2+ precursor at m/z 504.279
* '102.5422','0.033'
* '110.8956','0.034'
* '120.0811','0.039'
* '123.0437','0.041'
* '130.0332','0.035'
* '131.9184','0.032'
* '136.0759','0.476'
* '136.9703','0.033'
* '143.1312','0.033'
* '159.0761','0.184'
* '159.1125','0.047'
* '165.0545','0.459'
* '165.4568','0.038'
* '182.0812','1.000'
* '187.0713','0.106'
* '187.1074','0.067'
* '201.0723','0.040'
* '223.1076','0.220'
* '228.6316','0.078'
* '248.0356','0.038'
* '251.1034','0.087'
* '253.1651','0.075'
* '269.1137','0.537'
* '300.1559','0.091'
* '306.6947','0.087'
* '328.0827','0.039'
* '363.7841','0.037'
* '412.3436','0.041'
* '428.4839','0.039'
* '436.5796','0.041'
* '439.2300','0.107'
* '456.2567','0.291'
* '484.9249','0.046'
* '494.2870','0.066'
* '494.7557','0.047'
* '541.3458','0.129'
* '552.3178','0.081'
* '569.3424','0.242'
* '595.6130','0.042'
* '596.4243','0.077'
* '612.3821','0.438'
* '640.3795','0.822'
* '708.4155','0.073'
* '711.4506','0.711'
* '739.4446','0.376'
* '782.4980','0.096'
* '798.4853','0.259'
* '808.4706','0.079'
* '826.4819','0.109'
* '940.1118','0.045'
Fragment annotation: {"182.08": "y1 +Y", "269.11": "y2 +S", "187.07": "b2 +DA", "300.16": "b3 +I", "456.26": "b4 +R", "228.63": "b4^2+", "569.34": "b5 +L", "640.38": "b6 +A", "739.44": "b7 +V", "826.48": "b8 +S", "251.10": "y2-H2O", "439.23": "b4-NH3", "552.32": "b5-NH3", "808.47": "b8-H2O", "159.08": "a2", "541.35": "a5", "612.38": "a6", "711.45": "a7", "798.49": "a8", "159.11": "int. VS-CO", "187.11": "int. VS", "136.08": "Imm-Y"}
Assignment: DAIRLAVSY
Est. probability: 99%
Other candidates: none in contention
Molecular formula: C45H74N12O14
Monoisotopic mass: 1006.5447 Da
Explained intensity: 77%
Observed mass: 1006.543 Da
Residues whose order the peaks leave open: D1-A2

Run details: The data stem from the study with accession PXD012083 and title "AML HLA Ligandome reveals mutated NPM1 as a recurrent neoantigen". The sample comes from Homo sapiens. Recorded for this sample: material: peripheral blood mononuclear cells; clinical group: acute myeloid leukemia; extract: HLA-bound peptides (immunoprecipitation). Note that the peptides were measured with no protease digestion. Fragmented using HCD.